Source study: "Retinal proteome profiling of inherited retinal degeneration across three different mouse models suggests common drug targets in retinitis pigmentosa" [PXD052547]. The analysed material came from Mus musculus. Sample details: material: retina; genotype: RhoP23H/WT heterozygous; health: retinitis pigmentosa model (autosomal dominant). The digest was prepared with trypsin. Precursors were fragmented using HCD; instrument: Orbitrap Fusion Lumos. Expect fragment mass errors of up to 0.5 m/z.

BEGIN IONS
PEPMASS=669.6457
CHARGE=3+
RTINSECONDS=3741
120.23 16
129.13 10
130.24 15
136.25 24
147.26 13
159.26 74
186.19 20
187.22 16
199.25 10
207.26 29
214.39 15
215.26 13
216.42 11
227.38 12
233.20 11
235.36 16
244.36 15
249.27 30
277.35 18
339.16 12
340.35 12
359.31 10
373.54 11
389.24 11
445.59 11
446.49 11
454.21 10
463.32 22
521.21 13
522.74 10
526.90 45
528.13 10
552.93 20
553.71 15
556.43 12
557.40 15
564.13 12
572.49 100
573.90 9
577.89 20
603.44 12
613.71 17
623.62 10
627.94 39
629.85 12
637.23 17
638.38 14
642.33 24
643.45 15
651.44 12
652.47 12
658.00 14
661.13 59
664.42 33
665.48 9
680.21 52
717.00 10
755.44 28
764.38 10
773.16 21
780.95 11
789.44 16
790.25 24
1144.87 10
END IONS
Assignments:
* 120.23 = imm(F)
* 129.13 = y1-H2O
* 136.25 = imm(Y)
* 147.26 = y1
* 159.26 = imm(W)
* 249.27 = a2
* 277.35 = b2
* 463.32 = b3
* 521.21 = y4
* 572.49 = y9++
* 577.89 = y13+++
* 680.21 = y11++
* 755.44 = y6
* 773.16 = y12++
Match: EFWWSQPYQPHTC(cam)LK
Confidence: 0.99
Chemical formula: C95H127N23O24S; Error: +0.4 ppm; Explained intensity: 36%; Cleavages seen: 7 of 14; Organism: Mus musculus; Neutral mass: 2005.915 Da; Residues the ladder does not order: E1-F2, S5-Q6, P7-Q9, P10-H11, T12-L14